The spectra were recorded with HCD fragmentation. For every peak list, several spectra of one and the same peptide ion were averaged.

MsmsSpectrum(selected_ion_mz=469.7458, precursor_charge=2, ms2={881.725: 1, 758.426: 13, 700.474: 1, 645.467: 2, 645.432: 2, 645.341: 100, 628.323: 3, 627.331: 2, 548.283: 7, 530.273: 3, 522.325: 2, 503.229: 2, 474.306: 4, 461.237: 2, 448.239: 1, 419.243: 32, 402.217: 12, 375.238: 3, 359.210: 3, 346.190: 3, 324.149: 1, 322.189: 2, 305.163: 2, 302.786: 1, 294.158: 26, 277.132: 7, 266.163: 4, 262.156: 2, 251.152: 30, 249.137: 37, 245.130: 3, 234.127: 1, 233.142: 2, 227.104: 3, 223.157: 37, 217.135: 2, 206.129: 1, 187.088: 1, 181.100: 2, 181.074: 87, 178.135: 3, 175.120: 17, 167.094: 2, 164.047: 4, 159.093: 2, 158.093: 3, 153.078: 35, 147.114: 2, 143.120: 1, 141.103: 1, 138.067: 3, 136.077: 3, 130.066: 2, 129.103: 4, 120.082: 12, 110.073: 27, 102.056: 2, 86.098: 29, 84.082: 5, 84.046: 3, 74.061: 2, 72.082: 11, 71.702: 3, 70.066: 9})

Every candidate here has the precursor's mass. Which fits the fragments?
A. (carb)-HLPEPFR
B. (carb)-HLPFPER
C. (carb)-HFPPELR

A ((carb)-HLPEPFR). Totals of matched b and y ions: 8 for A, 6 for B and 3 for C.

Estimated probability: 99%
Assigned peaks: imm P (70.066); imm E-18 (84.046); imm L/I (86.098); imm E (102.056); imm H (110.073); imm F (120.082); a1 (153.078); y1-17 (158.093); y1 (175.120); b1 (181.074); internal PF-28 (217.135); internal PE (227.104); internal PF (245.130); a2 (266.163); b2 (294.158); y2-17 (305.163); y2 (322.189); y3-17 (402.217); y3 (419.243); parent-17^2+ (461.237); y4-18 (530.273); y4 (548.283); y5-18 (627.331); y5 (645.341); y6 (758.426)